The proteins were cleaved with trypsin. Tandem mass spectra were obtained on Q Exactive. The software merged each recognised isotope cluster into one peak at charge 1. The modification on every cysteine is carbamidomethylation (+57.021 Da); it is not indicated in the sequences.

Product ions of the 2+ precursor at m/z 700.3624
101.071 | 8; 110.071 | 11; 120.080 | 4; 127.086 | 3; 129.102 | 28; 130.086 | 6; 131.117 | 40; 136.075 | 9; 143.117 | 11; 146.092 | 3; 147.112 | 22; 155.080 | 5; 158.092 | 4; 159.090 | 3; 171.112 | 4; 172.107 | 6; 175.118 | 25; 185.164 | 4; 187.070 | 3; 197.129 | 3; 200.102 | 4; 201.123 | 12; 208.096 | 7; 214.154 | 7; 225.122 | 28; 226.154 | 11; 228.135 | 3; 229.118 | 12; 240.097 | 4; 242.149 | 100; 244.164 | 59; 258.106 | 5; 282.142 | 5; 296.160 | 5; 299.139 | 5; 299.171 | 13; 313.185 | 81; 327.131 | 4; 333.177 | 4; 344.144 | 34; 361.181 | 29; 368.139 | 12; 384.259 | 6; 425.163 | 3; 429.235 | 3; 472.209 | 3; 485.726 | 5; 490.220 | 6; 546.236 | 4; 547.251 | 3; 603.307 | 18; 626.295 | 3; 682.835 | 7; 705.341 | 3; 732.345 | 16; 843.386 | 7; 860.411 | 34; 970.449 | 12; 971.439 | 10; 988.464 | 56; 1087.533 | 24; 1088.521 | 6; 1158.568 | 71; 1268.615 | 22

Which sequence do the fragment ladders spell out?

Precursor: m/z 700.3624; charge: 2+; neutral mass: 1398.710 Da.

y ions in order from the C-terminus, measured from water plus a proton (19.018):
y1 175.118: +156.100 = R
y ion 361.181: +186.063 = a gap consistent with W, or A + D, or E + G
y ion 490.220: +129.039 = E
y ion 603.307: +113.087 = L/I
y ion 732.345: +129.038 = E
y ion 860.411: +128.066 = Q
y ion 988.464: +128.053 = Q
y ion 1087.533: +99.069 = V
y ion 1158.568: +71.035 = A
Delta mass, final y ion to intact peptide (MH+): 241.15 = a gap consistent with L/I + Q

b series, read from the N-terminus, starting from a proton (1.007):
b2 242.149: +241.142 = a gap consistent with L/I + Q
b3 313.185: +71.036 = A

So far the sequence reads <241.142>AVQQELE<186.063>R, with masses in place of the unread parts. L is written for L/I.

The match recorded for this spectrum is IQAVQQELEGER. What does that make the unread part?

- IQ: calculated 241.143, observed 241.142
- GE: calculated 186.064, observed 186.063
Peptide mass: 1398.710 Da (calculated).

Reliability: firm
Interpreted peaks: 242.149 is b2 | 313.185 is b3 | 1158.568 is y10 | 988.464 is y8 | 860.411 is y7 | 361.181 is y3 | 225.122 is b2-NH3 | 175.118 is y1 | 1087.533 is y9 | 1268.615 is y11-H2O | 603.307 is y5 | 732.345 is y6 | 299.171 is int. QAV | 970.449 is y8-H2O | 143.117 is int. AV-CO | 971.439 is y8-NH3 | 101.071 is immonium Q | 843.386 is y7-NH3 | 214.154 is a2 | 172.107 is int. QA-CO | 490.220 is y4 | 296.160 is b3-NH3 | 485.726 is y8-H2O++ | 258.106 is int. QE | 240.097 is int. QE-H2O | 200.102 is int. QA | 171.112 is int. AV | 158.092 is y1-NH3 | 472.209 is y4-H2O | 228.135 is int. VQ | 187.070 is int. EG